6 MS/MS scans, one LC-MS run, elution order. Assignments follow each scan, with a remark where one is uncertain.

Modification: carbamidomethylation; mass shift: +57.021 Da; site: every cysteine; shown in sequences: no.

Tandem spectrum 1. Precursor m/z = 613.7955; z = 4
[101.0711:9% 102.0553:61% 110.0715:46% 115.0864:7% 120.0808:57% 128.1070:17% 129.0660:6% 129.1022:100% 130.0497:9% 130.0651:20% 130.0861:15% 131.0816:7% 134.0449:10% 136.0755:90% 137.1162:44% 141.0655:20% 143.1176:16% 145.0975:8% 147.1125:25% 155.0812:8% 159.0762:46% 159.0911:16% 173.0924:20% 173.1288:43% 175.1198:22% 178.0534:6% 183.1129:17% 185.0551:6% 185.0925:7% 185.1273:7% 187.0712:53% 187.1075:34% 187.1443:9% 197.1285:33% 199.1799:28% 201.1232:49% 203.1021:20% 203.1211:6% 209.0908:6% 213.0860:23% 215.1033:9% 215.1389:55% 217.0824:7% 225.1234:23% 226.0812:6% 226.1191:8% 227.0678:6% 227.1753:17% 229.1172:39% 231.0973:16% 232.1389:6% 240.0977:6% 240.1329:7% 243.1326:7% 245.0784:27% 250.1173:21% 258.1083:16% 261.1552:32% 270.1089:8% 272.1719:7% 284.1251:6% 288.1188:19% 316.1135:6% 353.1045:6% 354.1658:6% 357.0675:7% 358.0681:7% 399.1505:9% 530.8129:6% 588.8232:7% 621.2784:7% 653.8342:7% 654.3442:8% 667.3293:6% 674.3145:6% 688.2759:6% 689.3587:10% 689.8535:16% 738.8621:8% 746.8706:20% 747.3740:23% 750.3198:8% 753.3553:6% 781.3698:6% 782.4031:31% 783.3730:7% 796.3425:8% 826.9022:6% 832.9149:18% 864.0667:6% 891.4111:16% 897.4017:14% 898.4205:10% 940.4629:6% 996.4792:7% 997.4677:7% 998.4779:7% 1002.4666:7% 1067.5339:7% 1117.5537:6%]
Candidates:
1. ELEDATETADAMN[Deamidated]REVSSLKNK (confidence 0.90)
Mods: deamidation on N13
Molecular formula: C99H166N28O42S
Monoisotopic mass: 2451.1435 Da
Protein's organism: Homo sapiens
Assignments:
| m/z | ion |
|---|---|
| 129.10 | y1-H2O |
| 102.06 | a1 |
| 215.14 | a2 |
| 197.13 | y5+++ |
| 261.16 | y2 |
| 782.40 | y14++ |
| 147.11 | y1 |
| 747.37 | y13++ 13C |
| 225.12 | b2-H2O |
| 746.87 | y13++ |
| 288.12 | internal DAT |
| 832.91 | y15++ |
| 258.11 | internal ADA |
| 130.09 | y1-NH3 |
| 689.36 | y12++ |
| 270.11 | internal DAT-H2O |
| 653.83 | y11++ |
| 131.08 | y2++ |
| 243.13 | b2 |
| 354.17 | b3-H2O |
| 316.11 | internal EDA |
| 530.81 | y9++ |

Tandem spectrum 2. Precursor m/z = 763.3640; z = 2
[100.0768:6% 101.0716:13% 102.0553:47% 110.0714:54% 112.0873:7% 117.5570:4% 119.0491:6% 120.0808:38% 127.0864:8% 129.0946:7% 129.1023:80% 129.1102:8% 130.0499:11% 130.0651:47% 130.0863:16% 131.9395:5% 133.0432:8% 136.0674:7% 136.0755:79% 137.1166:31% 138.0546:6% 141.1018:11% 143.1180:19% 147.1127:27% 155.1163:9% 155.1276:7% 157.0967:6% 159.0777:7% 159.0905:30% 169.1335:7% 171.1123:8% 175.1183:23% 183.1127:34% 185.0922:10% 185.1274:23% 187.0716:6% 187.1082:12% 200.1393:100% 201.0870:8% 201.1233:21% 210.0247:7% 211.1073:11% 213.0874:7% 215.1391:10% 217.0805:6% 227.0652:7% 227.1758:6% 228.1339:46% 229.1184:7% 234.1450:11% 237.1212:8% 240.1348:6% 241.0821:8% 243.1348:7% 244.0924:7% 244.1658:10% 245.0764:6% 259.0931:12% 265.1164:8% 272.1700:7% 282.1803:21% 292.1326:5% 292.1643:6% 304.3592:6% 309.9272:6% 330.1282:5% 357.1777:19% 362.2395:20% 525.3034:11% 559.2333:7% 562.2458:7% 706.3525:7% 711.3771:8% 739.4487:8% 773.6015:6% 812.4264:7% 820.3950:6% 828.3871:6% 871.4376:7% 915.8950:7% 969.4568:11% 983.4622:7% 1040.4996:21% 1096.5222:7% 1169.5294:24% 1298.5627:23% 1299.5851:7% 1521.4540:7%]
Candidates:
1. NLQ[Deamidated]EAEEWYKSK (confidence 0.90)
2. N[Deamidated]LQEAEEWYKSK (confidence 0.05)
Positional isomers that this scan does not fully resolve.
Mods: deamidation on Q3
Molecular formula: C68H100N16O24
Monoisotopic mass: 1524.7096 Da
Assignments for the leading candidate:
| m/z | ion |
|---|---|
| 200.14 | a2 |
| 129.10 | y1-H2O |
| 136.08 | imm. Y |
| 102.06 | imm. E |
| 228.13 | b2 |
| 159.09 | imm. W |
| 147.11 | y1 |
| 1169.53 | y9 |
| 1040.50 | y8 |
| 362.24 | y3 |
| 357.18 | b3 |
| 130.09 | y1-NH3 |
| 969.46 | y7 |
| 525.30 | y4 |
| 211.11 | b2-NH3 |
| 234.15 | y2 |
| 711.38 | y5 |
| 706.35 | y11++ |
| 330.13 | internal Q[Deamidated]EA |

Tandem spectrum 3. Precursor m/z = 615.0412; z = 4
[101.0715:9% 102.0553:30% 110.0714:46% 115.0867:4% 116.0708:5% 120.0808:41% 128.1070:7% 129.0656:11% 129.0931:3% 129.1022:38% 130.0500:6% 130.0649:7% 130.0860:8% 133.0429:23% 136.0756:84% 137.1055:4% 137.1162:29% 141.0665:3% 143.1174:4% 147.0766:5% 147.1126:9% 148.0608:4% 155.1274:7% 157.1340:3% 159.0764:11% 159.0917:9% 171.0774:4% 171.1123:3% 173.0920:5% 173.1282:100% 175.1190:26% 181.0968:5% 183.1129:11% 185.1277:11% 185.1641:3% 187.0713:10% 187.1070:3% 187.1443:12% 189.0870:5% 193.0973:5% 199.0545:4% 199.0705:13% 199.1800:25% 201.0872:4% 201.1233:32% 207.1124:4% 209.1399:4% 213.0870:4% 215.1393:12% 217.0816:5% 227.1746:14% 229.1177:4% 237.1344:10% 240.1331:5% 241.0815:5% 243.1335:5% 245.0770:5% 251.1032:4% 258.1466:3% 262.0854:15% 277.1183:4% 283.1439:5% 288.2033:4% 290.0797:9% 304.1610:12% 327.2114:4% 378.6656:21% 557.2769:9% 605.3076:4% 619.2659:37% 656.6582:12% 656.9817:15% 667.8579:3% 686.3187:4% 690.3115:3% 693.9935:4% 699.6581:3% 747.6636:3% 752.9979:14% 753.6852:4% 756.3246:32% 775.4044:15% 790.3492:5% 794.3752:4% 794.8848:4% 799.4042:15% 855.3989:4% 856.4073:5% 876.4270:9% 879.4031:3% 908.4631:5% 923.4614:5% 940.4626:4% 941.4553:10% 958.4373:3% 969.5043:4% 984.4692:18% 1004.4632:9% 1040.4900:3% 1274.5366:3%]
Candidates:
1. SLCESEEQRLLEQVHGEEER (confidence 0.90)
Mods: only the fixed ones
Molecular formula: C99H161N31O40S
Monoisotopic mass: 2456.1238 Da
Protein's organism: Homo sapiens
Assignments:
| m/z | ion |
|---|---|
| 173.13 | a2 |
| 110.07 | imm. H |
| 619.27 | y5 |
| 756.32 | y6 |
| 201.12 | b2 |
| 102.06 | imm. E |
| 175.12 | y1 |
| 133.04 | imm. C(cam) |
| 378.67 | y6++ |
| 984.47 | y16++ |
| 753.00 | y18+++ |
| 304.16 | y2 |
| 656.66 | y16+++ |
| 183.11 | b2-H2O |
| 876.43 | y14++ |
| 1004.46 | b17-NH3++ |
| 101.07 | imm. Q |
| 855.40 | y7 |
| 1040.49 | y17-NH3++ |
| 699.66 | y17+++ |

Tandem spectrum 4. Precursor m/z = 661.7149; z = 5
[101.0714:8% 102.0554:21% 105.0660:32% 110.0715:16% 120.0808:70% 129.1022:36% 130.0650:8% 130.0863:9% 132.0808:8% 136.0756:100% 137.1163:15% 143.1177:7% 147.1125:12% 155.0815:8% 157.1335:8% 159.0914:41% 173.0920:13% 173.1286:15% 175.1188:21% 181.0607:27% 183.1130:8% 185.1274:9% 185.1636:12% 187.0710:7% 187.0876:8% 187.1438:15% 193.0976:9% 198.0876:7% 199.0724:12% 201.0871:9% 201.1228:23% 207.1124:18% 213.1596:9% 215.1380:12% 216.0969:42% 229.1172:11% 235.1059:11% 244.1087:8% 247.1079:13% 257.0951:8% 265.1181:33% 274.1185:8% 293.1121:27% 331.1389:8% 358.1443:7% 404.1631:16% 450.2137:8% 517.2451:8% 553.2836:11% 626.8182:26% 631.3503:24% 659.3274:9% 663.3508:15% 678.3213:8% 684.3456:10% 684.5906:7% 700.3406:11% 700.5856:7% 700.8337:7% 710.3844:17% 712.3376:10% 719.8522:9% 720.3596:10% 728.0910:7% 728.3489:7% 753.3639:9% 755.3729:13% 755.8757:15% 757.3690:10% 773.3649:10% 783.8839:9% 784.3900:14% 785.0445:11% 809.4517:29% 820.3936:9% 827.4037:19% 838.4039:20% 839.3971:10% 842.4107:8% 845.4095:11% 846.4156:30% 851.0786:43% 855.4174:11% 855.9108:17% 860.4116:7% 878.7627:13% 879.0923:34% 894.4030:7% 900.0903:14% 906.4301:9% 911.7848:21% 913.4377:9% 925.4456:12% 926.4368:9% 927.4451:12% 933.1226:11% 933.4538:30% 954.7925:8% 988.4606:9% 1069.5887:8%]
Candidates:
1. SQYEVM[Oxidation]AEQNRKDAEAWFTSRTEELNR (confidence 0.90)
Mods: oxidation on M6
Molecular formula: C139H214N42O50S
Monoisotopic mass: 3303.5215 Da
Protein's organism: Homo sapiens
Assignments:
| m/z | ion |
|---|---|
| 136.08 | imm. Y |
| 120.08 | imm. F |
| 851.08 | y21+++ |
| 216.10 | b2 |
| 159.09 | imm. W |
| 933.45 | y23+++ 13C |
| 846.42 | y14-H2O++ |
| 626.82 | y10++ |
| 102.06 | imm. E |
| 175.12 | y1 |
| 827.40 | y20+++ |
| 755.88 | y12++ 13C |
| 784.39 | y19+++ |
| 900.09 | y22+++ |
| 755.37 | y12++ |
| 199.07 | b2-NH3 |
| 553.28 | y9++ |
| 855.42 | y14++ |
| 933.12 | y23+++ |
| 720.36 | y11++ 13C |
| 719.85 | y11++ |
| 101.07 | imm. Q |
| 198.09 | b2-H2O |

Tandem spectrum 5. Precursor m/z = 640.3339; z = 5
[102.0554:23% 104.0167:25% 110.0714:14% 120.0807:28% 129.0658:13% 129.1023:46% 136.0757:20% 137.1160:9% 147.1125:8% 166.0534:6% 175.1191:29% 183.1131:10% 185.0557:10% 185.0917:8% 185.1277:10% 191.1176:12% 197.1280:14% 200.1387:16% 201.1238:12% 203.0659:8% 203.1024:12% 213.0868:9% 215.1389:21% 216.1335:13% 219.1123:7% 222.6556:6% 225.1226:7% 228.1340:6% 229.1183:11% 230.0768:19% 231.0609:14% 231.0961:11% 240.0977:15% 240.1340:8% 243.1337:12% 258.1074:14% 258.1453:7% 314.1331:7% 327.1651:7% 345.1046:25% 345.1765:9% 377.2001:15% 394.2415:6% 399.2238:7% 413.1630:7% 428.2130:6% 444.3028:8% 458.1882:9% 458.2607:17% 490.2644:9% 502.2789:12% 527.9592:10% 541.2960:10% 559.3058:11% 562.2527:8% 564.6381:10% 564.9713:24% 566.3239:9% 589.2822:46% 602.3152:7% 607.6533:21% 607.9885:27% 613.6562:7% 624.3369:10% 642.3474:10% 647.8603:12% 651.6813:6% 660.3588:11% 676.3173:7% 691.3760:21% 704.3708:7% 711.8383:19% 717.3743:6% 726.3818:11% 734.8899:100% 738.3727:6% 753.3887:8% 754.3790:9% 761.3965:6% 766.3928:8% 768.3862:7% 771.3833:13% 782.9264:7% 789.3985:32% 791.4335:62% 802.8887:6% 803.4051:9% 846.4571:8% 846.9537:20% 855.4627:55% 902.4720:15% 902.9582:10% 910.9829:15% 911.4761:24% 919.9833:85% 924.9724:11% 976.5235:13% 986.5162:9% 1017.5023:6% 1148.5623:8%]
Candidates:
1. SKELTTEIDNNIEQISSYKSEITELRR with an M+1 precursor (confidence 0.50)
2. SKELTTEIDNN[Deamidated]IEQISSYKSEITELRR (confidence 0.20)
3. SKELTTEIDN[Deamidated]NIEQISSYKSEITELRR (confidence 0.20)
Protein's organism: Homo sapiens
Assignments for the leading candidate:
| m/z | ion |
|---|---|
| 734.89 | y12++ |
| 919.98 | y15++ |
| 791.43 | y13++ |
| 855.46 | y14++ |
| 789.40 | b7 |
| 175.12 | y1 |
| 911.48 | y15-NH3++ |
| 102.06 | imm. E |
| 215.14 | internal LT |
| 691.38 | y11++ |
| 846.95 | y14-NH3++ |
| 136.08 | imm. Y |
| 230.08 | internal DN |
| 458.26 | b4 |
| 200.14 | internal NI-CO |
| 910.98 | y15-H2O++ |
| 240.10 | internal EQ-H2O |
| 902.47 | b8 |
| 197.13 | internal LT-H2O |
| 258.11 | internal EQ |
| 771.38 | b7-H2O |
| 976.52 | y16++ |
| 216.13 | b2 |
| 243.13 | internal EL |
| 647.86 | y10++ |
| 201.12 | internal IS |
| 203.10 | internal TT |
| 502.28 | y8++ |
| 726.38 | y12-NH3++ |
| 559.31 | b5 |
| 660.36 | b6 |
| 231.10 | internal TE |
| 229.12 | internal ID |
| 527.96 | y13+++ |
| 541.30 | b5-H2O |
| 642.35 | b6-H2O |
| 183.11 | internal IS-H2O |
| 345.18 | b3 |
| 566.32 | y9++ |
| 213.09 | internal TE-H2O |
| 986.52 | y8-NH3 |
| 490.26 | y12+++ |
| 846.46 | y14-H2O++ |
| 240.13 | internal KE-H2O |
| 444.30 | y3 |
| 185.09 | internal TT-H2O |
| 258.15 | internal KE |
| 225.12 | internal EL-H2O |
| 327.17 | b3-H2O |
| 613.66 | y15+++ |
| 782.93 | y13-NH3++ |
| 228.13 | internal NI |
| 222.66 | y3++ |
| 1017.50 | b9 |
| 394.24 | y6++ |

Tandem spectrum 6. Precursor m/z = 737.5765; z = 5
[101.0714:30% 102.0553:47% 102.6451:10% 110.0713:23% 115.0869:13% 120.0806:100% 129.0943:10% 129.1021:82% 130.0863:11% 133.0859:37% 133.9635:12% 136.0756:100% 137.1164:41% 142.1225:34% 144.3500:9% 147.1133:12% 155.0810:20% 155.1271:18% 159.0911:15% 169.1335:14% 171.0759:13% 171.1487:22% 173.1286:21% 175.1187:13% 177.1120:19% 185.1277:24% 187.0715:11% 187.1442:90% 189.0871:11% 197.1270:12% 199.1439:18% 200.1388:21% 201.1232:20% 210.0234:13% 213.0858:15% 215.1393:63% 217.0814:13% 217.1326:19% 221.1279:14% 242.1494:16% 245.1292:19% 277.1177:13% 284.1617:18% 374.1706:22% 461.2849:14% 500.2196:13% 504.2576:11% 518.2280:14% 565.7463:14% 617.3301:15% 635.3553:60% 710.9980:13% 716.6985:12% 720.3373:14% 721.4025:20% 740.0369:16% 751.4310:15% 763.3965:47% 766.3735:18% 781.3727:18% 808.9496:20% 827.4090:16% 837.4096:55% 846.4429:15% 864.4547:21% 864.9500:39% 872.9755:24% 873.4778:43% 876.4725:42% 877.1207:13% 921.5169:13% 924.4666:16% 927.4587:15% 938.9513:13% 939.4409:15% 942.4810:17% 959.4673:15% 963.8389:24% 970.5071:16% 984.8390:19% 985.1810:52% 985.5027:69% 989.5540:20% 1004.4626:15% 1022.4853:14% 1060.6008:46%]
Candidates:
1. ITSGPFEPDLYKSEM[Oxidation]EVQDAELKALLQSSASRK (confidence 0.90)
Mods: oxidation on M15
Molecular formula: C160H259N41O56S
Monoisotopic mass: 3682.8400 Da
Protein's organism: Homo sapiens
Assignments:
| m/z | ion |
|---|---|
| 120.08 | imm. F |
| 136.08 | imm. Y |
| 187.14 | a2 |
| 129.10 | y1-H2O |
| 215.14 | b2 |
| 635.36 | y6 |
| 985.18 | y26+++ 13C |
| 102.06 | imm. E |
| 763.40 | y7 |
| 1060.60 | y10 |
| 873.48 | y16++ 13C |
| 876.47 | y8 |
| 864.95 | y16-NH3++ 13C |
| 101.07 | imm. Q |
| 872.98 | y16++ |
| 374.17 | internal PFE |
| 864.45 | y16-NH3++ |
| 808.95 | y15++ |
| 984.84 | y26+++ |
| 284.16 | b3-H2O |
| 617.33 | y6-H2O |
| 751.43 | y14++ |
| 461.28 | y4 |
| 197.13 | b2-H2O |
| 147.11 | y1 |
| 130.09 | y1-NH3 |

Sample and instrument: Species of origin: Homo sapiens. Recorded for this sample: material: breast tumour tissue (FFPE) spiked with super-SILAC mix. Proteolysis: trypsin. Fragmentation was done with HCD.